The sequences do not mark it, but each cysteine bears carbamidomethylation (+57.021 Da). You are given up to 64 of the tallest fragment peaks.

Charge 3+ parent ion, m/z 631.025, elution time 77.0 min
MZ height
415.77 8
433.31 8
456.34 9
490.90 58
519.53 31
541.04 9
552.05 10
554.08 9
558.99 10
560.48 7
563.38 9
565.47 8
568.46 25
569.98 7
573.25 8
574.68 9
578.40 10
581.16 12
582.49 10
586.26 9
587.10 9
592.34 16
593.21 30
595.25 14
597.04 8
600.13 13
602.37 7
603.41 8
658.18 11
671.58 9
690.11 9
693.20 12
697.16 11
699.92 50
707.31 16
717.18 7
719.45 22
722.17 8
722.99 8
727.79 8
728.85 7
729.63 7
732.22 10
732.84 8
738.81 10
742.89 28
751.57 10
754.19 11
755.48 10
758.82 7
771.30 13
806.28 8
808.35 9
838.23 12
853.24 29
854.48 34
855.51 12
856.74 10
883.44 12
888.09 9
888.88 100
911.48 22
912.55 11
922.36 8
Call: AGMRLILVGPPGAGKGTQAP [0.99]
Elemental formula: C83H143N25O23S
Bond coverage: 7 of 19
From protein: Adenylate kinase (adk1, P33075)
Location: 2-21
Measured neutral mass: 1890.053 Da
Termini: one end was not made by the enzyme
Identified fragments: b19 2+ = 888.88, y11 2+ = 490.90, b8 = 854.48, y12 2+ = 519.53, b18 2+ = 853.24, b9 = 911.48, b8 isotope = 855.51, y10 = 883.44, b9 isotope = 912.55, y7 = 658.18, b7 = 755.48

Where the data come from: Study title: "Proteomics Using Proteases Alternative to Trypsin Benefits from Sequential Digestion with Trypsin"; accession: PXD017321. Material from Schizosaccharomyces pombe OY26 was analysed. The sample: strain: oy26; material: whole cell lysate; extract: in-gel digest with AspN. The protein sample was treated with Asp-N for digestion. Instrument: LTQ Orbitrap Elite; fragmentation: CID. Fragment masses are of low resolution, good to about 0.5 m/z.